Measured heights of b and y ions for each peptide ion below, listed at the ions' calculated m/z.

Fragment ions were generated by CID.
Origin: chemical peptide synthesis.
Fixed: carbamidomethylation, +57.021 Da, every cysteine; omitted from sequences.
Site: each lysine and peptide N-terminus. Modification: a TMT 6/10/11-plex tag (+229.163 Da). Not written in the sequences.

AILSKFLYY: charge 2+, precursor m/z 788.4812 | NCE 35
301.207 11 b1+
345.145 2 y2+
414.291 14 b2+
458.229 2 y3+
486.336 22 b5++
527.375 11 b3+
559.871 61 b6++
605.297 2 y4+
614.407 4 b4+
616.413 100 b7++
697.944 90 b8++
962.555 7 y5+
971.665 3 b5+
1049.587 19 y6+
1118.734 2 b6+
1162.671 18 y7+
1231.818 2 b7+
1275.755 12 y8+

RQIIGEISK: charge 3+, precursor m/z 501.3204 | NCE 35
193.639 1 b1++
257.669 4 b2++
314.211 7 b3++
370.753 9 b4++
376.276 14 y1+
386.271 3 b1+
399.263 6 b5++
463.308 100 y2+
494.816 14 y7++
520.327 10 b7++
563.843 9 b8++
576.392 25 y3+
627.414 3 b3+
705.434 3 y4+
740.498 3 b4+
762.456 13 y5+
797.519 1 b5+
875.540 3 y6+
926.562 7 b6+
988.624 1 y7+

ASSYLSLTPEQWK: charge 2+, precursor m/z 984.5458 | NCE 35
301.207 3 b1+
376.276 11 y1+
388.239 4 b2+
475.271 10 b3+
562.355 13 y2+
638.335 27 b4+
690.414 17 y3+
751.419 32 b5+
819.456 5 y4+
838.451 33 b6+
916.509 100 y5+
951.535 23 b7+
1017.557 39 y6+
1052.583 57 b8+
1130.641 16 y7+
1217.673 37 y8+
1278.678 8 b10+
1330.757 15 y9+
1406.736 5 b11+
1493.820 5 y10+
1580.852 4 y11+
1592.816 4 b12+
1667.884 6 y12+

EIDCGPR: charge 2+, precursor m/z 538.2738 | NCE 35
175.119 1 y1+
329.193 1 y3+
359.213 6 b1+
472.297 10 b2+
489.224 100 y4+
587.324 97 b3+
604.251 2 y5+
717.335 5 y6+
747.354 4 b4+
804.376 9 b5+
901.429 2 b6+

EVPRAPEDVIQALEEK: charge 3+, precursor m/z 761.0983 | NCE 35
356.221 4 b4++
359.213 6 b1+
376.276 12 y1+
391.740 1 b5++
440.266 1 b6++
458.281 6 b2+
473.774 1 y6++
504.787 5 b7++
505.318 19 y2+
530.316 2 y7++
562.301 100 b8++
611.835 14 b9++
634.361 21 y3+
668.377 16 b10++
701.885 1 y10++
711.435 3 b4+
732.406 46 b11++
747.445 16 y4+
767.925 21 b12++
782.472 1 b5+
818.482 17 y5+
824.467 19 b13++
888.988 23 b14++
912.507 8 y14++
946.541 8 y6+
953.510 13 b15++
962.041 9 y15++
1008.568 1 b7+
1059.625 4 y7+
1123.594 3 b8+
1158.693 22 y8+
1222.663 2 b9+
1273.720 2 y9+
1335.747 4 b10+

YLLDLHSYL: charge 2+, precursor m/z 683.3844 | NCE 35
382.197 1 y3+
393.234 2 b1+
492.789 54 b6++
506.318 2 b2+
519.256 7 y4+
536.305 100 b7++
617.837 34 b8++
619.402 4 b3+
632.340 29 y5+
734.429 90 b4+
747.367 1 y6+
847.513 50 b5+
984.572 11 b6+
1071.604 2 b7+

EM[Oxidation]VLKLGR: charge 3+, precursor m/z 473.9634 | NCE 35
173.116 2 y3++
175.119 26 y1+
232.140 5 y2+
345.224 8 y3+
351.745 8 y4++
359.213 37 b1+
408.287 13 y5++
457.821 21 y6++
506.248 41 b2+
531.339 43 y7++
538.333 57 b5++
594.875 76 b6++
605.317 18 b3+
623.386 100 b7++
702.482 4 y4+
718.401 2 b4+

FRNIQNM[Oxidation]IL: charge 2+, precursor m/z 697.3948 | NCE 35
245.186 2 y2+
377.239 2 b1+
392.221 1 y3+
444.766 5 b5++
501.788 26 b6++
506.264 2 y4+
533.340 4 b2+
575.305 100 b7++
631.847 45 b8++
634.323 3 y5+
647.383 5 b3+
760.467 6 b4+
888.525 11 b5+
1002.568 5 b6+
1017.551 2 y8+
1149.604 3 b7+